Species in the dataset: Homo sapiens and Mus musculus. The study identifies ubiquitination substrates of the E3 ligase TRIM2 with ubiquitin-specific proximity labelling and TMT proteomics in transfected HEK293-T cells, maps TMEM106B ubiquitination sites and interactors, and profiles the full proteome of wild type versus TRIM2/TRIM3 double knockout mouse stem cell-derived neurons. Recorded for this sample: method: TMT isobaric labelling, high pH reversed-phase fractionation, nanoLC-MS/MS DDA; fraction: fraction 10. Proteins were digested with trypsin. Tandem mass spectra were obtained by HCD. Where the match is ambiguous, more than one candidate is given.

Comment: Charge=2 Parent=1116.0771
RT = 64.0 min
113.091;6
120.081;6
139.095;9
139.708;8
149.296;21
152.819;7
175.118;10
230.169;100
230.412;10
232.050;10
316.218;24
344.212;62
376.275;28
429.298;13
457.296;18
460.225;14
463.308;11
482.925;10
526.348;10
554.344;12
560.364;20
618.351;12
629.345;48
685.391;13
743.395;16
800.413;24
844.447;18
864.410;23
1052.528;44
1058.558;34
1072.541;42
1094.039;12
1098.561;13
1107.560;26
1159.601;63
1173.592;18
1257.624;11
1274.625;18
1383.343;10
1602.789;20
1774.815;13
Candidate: (+229.16)-NLGDNTIDTPLLNTNSSGR (99%)
Mods: a TMT 6/10/11-plex tag on the N-terminus
Molecular formula: C89[13C]4H156N27[15N]O35
Monoisotopic mass: 2230.1392 Da
Error: +0.2 ppm
Share of listed intensity explained: 58%
Bond coverage: 8 of 18
Protein match: Ligand-dependent nuclear receptor-interacting factor 1 (Lrif1, Q8CDD9)
Location: 317-335
Taxon: Mus musculus
Order not shown by the fragments: G3-D4, T6-I7, P10-G18
Fragment ions: [(175.118, "y1"), (230.169, "cleaved tag"), (316.218, "a1"), (344.212, "b1"), (429.298, "a2"), (457.296, "b2"), (629.345, "b4"), (743.395, "b5"), (1058.558, "y10"), (1072.541, "b8"), (1107.560, "prec-NH3²⁺"), (1159.601, "y11"), (1173.592, "b9"), (1274.625, "y12"), (1602.789, "y15")]